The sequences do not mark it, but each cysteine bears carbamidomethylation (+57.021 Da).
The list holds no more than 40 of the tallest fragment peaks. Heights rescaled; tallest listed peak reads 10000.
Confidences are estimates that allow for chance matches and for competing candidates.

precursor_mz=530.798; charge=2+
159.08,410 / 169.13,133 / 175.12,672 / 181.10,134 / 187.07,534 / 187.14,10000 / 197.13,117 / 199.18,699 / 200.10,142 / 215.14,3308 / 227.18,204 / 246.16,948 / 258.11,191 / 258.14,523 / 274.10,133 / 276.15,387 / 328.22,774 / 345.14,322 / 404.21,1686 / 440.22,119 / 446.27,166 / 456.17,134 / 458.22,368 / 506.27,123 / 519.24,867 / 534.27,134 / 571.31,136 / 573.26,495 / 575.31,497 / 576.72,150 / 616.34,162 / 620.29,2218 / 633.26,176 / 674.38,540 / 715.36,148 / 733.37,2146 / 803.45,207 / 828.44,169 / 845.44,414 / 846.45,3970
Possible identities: {"TILLTDGAEK": "confident, 99%"}
Modifications: none | Calculated monoisotopic mass: 1059.5812 Da | Intensity explained: 80% | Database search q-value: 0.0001 | Source protein: Probable medium-chain acyl-CoA ligase (PA3924, Q9HX89) | Residues: 142-151 | Organism: Pseudomonas aeruginosa | Measured neutral mass: 1059.581 Da | Residues whose order the peaks leave open: T1-I2, G7-A8, E9-K10
Annotated peaks: y2+ at 276.15 | y4+ at 404.21 | y5+ at 519.24 | y6+ at 620.29 | y7+ at 733.37 | y8+ at 846.45 | b2+ at 215.14 | b3+ at 328.22 | y2-H2O+ at 258.14 | y7-H2O+ at 715.36 | y8-H2O+ at 828.44 | b2-H2O+ at 197.13 | a2+ at 187.14 | IL-CO internal at 199.18 | IL internal at 227.18 | GAE internal at 258.11 | TDG internal at 274.10 | TDGA internal at 345.14

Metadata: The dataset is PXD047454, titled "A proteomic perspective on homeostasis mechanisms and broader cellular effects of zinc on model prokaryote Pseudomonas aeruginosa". The biological material was derived from Pseudomonas aeruginosa PAO1. The sample: material: cells; medium: M9 minimal medium; time: 16 h (mid-log phase). Digestion was done with trypsin. Tandem mass spectra were obtained on Q Exactive.